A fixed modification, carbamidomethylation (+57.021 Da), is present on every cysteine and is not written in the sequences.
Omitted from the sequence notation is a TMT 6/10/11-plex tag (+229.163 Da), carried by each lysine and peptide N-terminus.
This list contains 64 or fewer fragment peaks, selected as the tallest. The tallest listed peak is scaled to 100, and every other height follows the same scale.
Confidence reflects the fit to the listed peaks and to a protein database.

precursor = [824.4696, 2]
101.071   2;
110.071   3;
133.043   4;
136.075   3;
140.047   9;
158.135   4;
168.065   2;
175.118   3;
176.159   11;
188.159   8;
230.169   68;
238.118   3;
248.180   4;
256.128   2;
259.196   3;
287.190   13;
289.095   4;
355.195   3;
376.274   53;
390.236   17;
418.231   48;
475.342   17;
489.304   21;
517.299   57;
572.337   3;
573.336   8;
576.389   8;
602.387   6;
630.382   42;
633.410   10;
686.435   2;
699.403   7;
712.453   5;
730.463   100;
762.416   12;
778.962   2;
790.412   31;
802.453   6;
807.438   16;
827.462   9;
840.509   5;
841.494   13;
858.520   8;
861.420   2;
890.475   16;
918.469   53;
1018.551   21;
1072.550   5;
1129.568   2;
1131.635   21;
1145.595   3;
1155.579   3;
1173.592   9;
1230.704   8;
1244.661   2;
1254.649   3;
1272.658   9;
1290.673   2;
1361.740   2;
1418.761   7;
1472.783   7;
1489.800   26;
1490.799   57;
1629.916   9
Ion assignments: 376.27 is y1 +K; 475.34 is y2 +V; 576.39 is y3 +T; 633.41 is y4 +G; 730.46 is y5 +P; 858.52 is y6 +Q; 1018.55 is y7 +C; 1131.64 is y8 +L; 1230.70 is y9 +V; 1361.74 is y10 +M; 287.19 is b1 +G; 418.23 is b2 +M; 517.30 is b3 +V; 630.38 is b4 +L; 790.41 is b5 +C; 918.47 is b6 +Q; 1072.55 is b8 +PG; 1173.59 is b9 +T; 1272.66 is b10 +V; 712.45 is y5-H2O; 840.51 is y6-H2O; 841.49 is y6-NH3; 1155.58 is b9-H2O; 1254.65 is b10-H2O; 259.20 is a1; 390.24 is a2; 489.30 is a3; 602.39 is a4; 762.42 is a5; 890.48 is a6; 1145.60 is a9; 1244.66 is a10; 238.12 is internal-PGT-H2O; 256.13 is internal-PGT; 289.10 is internal-CQ; 355.20 is internal-PGTV; 101.07 is imm(Q); 133.04 is imm(C(cam)); 230.17 is intact tag
Proposed peptide: GMVLCQPGTVK (confident, 99%)
Precursor mass error: -0.4 ppm; Species: Nematostella vectensis

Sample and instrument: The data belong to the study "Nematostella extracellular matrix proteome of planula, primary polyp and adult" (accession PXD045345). Source species: Nematostella vectensis. The sample: material: decellularized mesoglea (extracellular matrix). Enzyme: trypsin. The peptides were measured on Q Exactive.